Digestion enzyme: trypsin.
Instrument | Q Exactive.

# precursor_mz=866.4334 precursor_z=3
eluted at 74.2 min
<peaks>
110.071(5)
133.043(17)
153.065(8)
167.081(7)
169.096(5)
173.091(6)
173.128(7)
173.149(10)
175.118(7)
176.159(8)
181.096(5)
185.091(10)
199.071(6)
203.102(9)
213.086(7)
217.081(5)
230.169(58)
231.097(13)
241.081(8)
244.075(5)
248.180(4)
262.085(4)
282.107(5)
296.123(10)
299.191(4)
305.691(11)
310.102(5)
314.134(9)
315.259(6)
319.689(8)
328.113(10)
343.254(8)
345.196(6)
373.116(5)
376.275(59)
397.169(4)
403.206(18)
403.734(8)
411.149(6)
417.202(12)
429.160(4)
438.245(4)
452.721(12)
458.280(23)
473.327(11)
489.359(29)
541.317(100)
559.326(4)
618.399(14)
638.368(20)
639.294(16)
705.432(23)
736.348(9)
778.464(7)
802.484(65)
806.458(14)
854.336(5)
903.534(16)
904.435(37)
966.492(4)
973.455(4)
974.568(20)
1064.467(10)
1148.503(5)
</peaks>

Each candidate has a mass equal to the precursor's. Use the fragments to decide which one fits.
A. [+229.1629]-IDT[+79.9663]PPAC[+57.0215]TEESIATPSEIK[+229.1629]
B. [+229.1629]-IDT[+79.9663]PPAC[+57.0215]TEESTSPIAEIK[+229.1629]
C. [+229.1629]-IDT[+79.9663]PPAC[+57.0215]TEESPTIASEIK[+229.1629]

Candidate A: [+229.1629]-IDT[+79.9663]PPAC[+57.0215]TEESIATPSEIK[+229.1629].

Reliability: 0.99
Assigned peaks: 133.04 is C(cam) immonium; 167.08 is internal PS-H2O; 169.10 is internal PA; 173.09 is internal AT; 185.09 is internal PS; 199.07 is internal ES-H2O; 203.10 is internal TE-CO; 213.09 is internal TE-H2O; 217.08 is internal ES; 230.17 is intact tag; 231.10 is internal TE; 244.08 is internal C[+57.0215]T-H2O; 262.09 is internal C[+57.0215]T; 296.12 is internal PSE-H2O; 314.13 is internal PSE; 315.26 is a1; 343.25 is b1; 376.28 is y1; 458.28 is b2; 489.36 is y2; 541.32 is b3-H3PO4; 618.40 is y3; 638.37 is b4-H3PO4; 639.29 is b3; 705.43 is y4; 736.35 is b4; 802.48 is y5; 806.46 is b6-H3PO4; 903.53 is y6; 904.44 is b6; 966.49 is b7-H3PO4; 974.57 is y7; 1064.47 is b7